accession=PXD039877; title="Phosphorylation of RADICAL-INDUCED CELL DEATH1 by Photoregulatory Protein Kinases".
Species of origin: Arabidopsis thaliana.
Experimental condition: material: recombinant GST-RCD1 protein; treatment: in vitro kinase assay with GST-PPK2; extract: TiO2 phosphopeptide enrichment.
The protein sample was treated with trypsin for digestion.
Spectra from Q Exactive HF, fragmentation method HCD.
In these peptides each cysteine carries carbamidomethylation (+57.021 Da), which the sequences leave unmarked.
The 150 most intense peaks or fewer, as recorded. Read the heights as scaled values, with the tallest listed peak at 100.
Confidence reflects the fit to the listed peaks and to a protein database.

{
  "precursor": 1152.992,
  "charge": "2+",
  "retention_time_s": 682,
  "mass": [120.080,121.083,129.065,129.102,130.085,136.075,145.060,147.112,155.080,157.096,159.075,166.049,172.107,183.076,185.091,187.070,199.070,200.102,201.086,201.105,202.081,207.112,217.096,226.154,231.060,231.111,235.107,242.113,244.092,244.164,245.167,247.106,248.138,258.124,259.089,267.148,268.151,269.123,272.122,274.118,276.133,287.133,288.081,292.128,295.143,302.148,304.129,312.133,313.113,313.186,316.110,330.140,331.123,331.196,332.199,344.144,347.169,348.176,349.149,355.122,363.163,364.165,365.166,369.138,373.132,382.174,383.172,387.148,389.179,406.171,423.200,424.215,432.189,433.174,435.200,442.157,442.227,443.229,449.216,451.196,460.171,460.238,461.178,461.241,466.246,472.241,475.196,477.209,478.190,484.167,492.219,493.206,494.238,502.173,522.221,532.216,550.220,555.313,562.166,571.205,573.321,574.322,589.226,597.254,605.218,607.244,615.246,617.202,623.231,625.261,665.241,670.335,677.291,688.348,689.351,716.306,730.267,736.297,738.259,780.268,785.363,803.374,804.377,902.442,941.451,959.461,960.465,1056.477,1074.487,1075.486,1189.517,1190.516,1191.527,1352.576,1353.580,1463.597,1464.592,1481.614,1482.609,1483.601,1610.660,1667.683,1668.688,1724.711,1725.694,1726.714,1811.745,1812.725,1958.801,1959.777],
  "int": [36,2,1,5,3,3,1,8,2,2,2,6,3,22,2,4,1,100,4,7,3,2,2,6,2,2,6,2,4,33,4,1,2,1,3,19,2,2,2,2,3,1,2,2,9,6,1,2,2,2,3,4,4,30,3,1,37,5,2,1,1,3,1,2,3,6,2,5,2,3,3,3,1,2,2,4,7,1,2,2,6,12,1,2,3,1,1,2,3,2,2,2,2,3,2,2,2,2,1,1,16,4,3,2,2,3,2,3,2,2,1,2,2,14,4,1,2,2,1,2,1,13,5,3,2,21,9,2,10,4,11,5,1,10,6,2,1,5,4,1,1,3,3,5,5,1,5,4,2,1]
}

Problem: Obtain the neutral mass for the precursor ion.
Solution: Multiplying (m/z − 1.00728) by 2 gives a neutral mass of 2303.969 Da.

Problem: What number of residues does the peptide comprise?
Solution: 21 residues.

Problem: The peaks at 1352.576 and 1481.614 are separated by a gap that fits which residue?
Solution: The distance between the peaks is 129.038, which fits the residue mass of glutamate (E), 129.043.

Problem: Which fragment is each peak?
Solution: 120.080 imm. F | 121.083 imm. F 13C | 129.102 y1-H2O+ | 130.085 y1-NH3+ | 136.075 imm. Y | 145.060 int(SG) | 147.112 y1+ | 157.096 int(GV) | 159.075 int(GE-CO) | 172.107 a2+ | 183.076 b2-NH3+ | 185.091 int(SP) | 187.070 int(GE) | 200.102 b2+ | 201.105 b2+ 13C | 202.081 int(SGG) | 207.112 int(FS-CO) | 217.096 int(FS-H2O) | 226.154 y2-H2O+ | 231.060 int(DN(+0.98)) | 235.107 int(FS) | 244.092 int(GGE) | 244.164 y2+ | 245.167 y2+ 13C | 248.138 int(QF-CO) | 259.089 int(EE) | 267.148 int(FF-CO) | 268.151 int(FF-CO) 13C | 272.122 int(N(+0.98)GV) | 274.118 int(FSG-H2O) | 276.133 int(QF) | 288.081 int(DN(+0.98)G) | 292.128 int(FSG) | 295.143 int(FF) | 313.186 y3-H2O+ | 316.110 int(GEE) | 330.140 b3-NH3+ | 331.123 int(SGGE) | 331.196 y3+ | 332.199 y3+ 13C | 344.144 int(DDI) | 347.169 b3+ | 348.176 b3+ 13C | 349.149 int(FSGG) | 364.165 int(FFS-H2O) | 365.166 int(FFS-H2O) 13C | 373.132 int(GGEE) | 382.174 int(FFS) | 387.148 int(DN(+0.98)GV) | 423.200 int(QFF) | 442.227 y4-H2O+ | 443.229 y4-H2O+ 13C | 460.238 y4+ | 461.241 y4+ 13C | 466.246 a4+ | 477.209 b4-NH3+ | 494.238 b4+ | 555.313 y5-H2O+ | 573.321 y5+ | 574.322 y5+ 13C | 670.335 y6-H2O+ | 688.348 y6+ | 689.351 y6+ 13C | 785.363 y7-H2O+ | 803.374 y7+ | 804.377 y7+ 13C | 902.442 y8+ | 941.451 y9-H2O+ | 959.461 y9+ | 960.465 y9+ 13C | 1056.477 y10-H2O+ | 1074.487 y10+ | 1075.486 y10+ 13C | 1189.517 y11+ | 1190.516 y11+ 13C | 1191.527 y11+ 13C2 | 1352.576 y12+ | 1353.580 y12+ 13C | 1463.597 y13-H2O+ | 1464.592 y13-H2O+ 13C | 1481.614 y13+ | 1482.609 y13+ 13C | 1483.601 y13+ 13C2 | 1610.660 y14+ | 1667.683 y15+ | 1668.688 y15+ 13C | 1724.711 y16+ | 1811.745 y17+ | 1958.801 y18+

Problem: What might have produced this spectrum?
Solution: AQFFSGGEEYDN(+0.98)GVDDIESPK
Confidence in the match: 99%
Other possibilities: n/a

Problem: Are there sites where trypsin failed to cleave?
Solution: None present.

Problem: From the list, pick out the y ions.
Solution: y1, y2, y3, y4, y5, y6, y7, y8, y9, y10, y11, y12, y13, y14, y15, y16, y17 and y18.